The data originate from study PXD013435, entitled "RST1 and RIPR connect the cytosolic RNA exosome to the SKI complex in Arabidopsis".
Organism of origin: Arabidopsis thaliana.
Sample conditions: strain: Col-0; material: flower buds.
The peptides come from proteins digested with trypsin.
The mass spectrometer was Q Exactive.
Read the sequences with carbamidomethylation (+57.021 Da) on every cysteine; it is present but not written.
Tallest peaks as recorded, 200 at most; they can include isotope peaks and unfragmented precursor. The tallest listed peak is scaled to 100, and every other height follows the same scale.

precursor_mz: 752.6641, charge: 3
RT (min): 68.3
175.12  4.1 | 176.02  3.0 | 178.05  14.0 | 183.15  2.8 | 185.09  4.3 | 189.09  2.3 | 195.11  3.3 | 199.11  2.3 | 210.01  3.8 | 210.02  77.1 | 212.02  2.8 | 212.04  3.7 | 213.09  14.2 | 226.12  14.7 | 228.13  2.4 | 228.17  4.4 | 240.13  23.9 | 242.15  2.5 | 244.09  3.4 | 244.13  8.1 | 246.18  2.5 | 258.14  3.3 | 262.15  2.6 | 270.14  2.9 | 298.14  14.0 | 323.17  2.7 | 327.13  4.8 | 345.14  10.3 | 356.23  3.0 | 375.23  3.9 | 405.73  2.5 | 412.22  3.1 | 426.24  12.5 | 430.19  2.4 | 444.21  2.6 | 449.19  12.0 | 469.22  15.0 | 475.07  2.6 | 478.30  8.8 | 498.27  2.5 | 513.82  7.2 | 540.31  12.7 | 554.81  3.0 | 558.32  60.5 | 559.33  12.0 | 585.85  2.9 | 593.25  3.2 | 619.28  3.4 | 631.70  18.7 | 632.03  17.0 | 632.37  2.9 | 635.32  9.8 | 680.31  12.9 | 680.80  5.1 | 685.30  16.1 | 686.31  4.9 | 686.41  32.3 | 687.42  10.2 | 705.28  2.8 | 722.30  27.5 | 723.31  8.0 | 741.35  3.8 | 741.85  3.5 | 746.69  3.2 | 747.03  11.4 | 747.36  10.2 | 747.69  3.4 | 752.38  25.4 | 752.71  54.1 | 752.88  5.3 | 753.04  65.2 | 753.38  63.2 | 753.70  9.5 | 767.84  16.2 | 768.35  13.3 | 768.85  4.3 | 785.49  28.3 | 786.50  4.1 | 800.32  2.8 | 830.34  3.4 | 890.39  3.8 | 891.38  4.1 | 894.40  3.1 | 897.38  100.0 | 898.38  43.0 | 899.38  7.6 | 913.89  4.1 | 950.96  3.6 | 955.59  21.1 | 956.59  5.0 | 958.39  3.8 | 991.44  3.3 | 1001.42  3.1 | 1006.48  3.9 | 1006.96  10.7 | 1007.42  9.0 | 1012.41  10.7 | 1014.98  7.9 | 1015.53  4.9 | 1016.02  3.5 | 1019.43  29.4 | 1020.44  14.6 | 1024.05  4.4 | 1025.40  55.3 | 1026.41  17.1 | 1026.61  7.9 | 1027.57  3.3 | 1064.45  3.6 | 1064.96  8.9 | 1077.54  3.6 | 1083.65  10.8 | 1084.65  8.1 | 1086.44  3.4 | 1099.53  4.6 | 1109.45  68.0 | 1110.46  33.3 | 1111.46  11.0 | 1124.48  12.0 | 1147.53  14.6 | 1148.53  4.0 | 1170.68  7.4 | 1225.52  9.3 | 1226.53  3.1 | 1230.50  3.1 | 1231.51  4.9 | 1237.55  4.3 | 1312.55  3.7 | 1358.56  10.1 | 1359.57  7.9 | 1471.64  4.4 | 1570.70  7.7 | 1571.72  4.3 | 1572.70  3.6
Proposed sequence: KDGEYEPAEKPDPDTDYMR
How sure: 0.99
Close rivals: nothing close
PTMs: none
Molecular formula: C96H142N24O37S
Calculated monoisotopic mass: 2254.9688 Da
Cleavages seen: 14 of 18
Precursor neutral mass: 2254.970 Da
Peaks accounted for: y7 = 897.38, y9 = 1109.45, y7 M+1 = 898.38, y9 M+1 = 1110.46, b9 = 1019.43, b6 = 722.30, y13++ = 767.84, y5 = 685.30, y3 = 469.22, b2-H2O = 226.12, b10 = 1147.53, b9 M+1 = 1020.44, internal EPA = 298.14, y13++ M+1 = 768.35, b12++ = 680.31, internal PAEK = 426.24, y7++ = 449.19, y9 M+2 = 1111.46, y8 = 1012.41, y18++ M+1 = 1064.96, b2 = 244.13, b6 M+1 = 723.31, y7 M+2 = 899.38, b12++ M+1 = 680.80, y5 M+1 = 686.31, y13++ M+2 = 768.85, y10 = 1237.55, b8 M+1 = 891.38, y15++ = 913.89, y1 = 175.12, b10 M+1 = 1148.53, b8 = 890.39, y18++ = 1064.45, y10++ = 619.28, b5 = 593.25, b9-H2O = 1001.42, y6 = 800.32, b6-NH3 = 705.28, b4 = 430.19